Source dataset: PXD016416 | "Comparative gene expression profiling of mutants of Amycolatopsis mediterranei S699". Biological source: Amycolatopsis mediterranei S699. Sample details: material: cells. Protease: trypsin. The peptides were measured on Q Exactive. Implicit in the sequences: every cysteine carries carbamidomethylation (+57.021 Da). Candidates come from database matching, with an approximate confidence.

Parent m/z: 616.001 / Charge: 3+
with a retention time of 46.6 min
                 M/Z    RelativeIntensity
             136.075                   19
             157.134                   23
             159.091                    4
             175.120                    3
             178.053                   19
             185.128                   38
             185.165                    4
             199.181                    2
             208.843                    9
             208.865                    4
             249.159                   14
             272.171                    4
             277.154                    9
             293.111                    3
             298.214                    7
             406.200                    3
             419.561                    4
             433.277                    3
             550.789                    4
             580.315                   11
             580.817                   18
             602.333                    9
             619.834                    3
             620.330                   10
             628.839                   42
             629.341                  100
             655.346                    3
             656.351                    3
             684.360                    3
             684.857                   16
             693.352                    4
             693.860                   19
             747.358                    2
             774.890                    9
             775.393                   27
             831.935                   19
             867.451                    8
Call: LALYEPPFVVDSSRPR (prob. 99%)
Elemental formula: C85H132N22O24
Calculated mass: 1844.9785 Da
Share of listed intensity explained: 48%
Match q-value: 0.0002
From protein: Hydrolase (RAM_39420, A0A9R0P4U0)
Order taken from the database: L1-A2, P7-D11, S12-R14
Assignments: 136.08 -> Imm-Y, 157.13 -> a2, 175.12 -> y1, 185.13 -> b2, 249.16 -> LY-CO internal, 272.17 -> y2, 277.15 -> LY internal, 293.11 -> YE internal, 298.21 -> b3, 406.20 -> LYE internal, 580.32 -> y10^2, 602.33 -> y5, 619.83 -> y11-H2O^2, 620.33 -> y11-NH3^2, 628.84 -> y11^2, 655.35 -> PPFVVD internal, 684.36 -> y12-H2O^2, 684.86 -> y12-NH3^2, 693.35 -> y12^2, 774.89 -> y13^2